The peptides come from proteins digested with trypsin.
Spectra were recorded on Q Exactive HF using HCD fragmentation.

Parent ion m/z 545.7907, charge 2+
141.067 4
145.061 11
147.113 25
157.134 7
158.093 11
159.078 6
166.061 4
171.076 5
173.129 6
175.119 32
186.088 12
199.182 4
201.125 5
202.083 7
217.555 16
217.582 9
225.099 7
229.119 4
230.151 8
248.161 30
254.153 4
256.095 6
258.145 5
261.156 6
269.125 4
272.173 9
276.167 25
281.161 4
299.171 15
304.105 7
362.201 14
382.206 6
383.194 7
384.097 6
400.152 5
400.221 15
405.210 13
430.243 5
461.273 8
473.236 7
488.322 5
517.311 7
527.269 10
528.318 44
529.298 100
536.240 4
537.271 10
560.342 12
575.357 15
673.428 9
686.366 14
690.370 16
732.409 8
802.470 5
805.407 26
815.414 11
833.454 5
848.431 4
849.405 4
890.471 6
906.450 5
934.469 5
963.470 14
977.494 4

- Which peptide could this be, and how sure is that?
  {"SGGSEIVVTNK": "near certain"}

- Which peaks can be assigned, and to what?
  145.061 (b2) | 147.113 (y1) | 202.083 (b3) | 261.156 (y2) | 362.201 (y3) | 400.152 (b5-H2O) | 461.273 (y4) | 560.342 (y5) | 673.428 (y6) | 802.470 (y7)
Further peaks fit a co-eluting peptide: LSGTGSAGATIR [z=2] - 175.119 (y1) | 201.125 (b2) | 258.145 (b3) | 517.311 (y5) | 833.454 (y9) | 890.471 (y10)